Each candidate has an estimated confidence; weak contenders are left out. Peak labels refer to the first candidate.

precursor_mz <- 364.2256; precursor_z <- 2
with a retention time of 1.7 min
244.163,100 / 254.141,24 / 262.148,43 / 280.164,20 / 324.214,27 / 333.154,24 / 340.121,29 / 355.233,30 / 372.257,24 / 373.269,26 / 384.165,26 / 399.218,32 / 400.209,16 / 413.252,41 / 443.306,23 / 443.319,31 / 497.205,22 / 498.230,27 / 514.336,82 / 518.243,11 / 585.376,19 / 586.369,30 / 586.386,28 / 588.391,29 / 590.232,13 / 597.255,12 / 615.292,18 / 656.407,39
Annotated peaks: 244.16 = y2; 372.26 = y3; 443.31 = y4; 514.34 = y5; 585.38 = y6; 656.41 = y7; 355.23 = y3-NH3
Proposed peptides:
#1 AAAAAKPK | 98%
Chemical formula: C32H58N10O9
Calculated mass: 726.4388 Da
Precursor error: -3.0 ppm
Bond coverage: 6 of 7
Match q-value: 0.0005
Source protein: Esterase lipase family protein FzeB (fzeB, A0A0H3CDE1)
Location: 361-368

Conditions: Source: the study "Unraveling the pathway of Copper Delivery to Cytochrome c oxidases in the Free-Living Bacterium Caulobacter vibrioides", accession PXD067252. Sample source (organism): Caulobacter vibrioides NA1000. The sample: strain: NA1000; material: whole cells. Proteins were digested with trypsin. Acquisition was done on timsTOF Pro.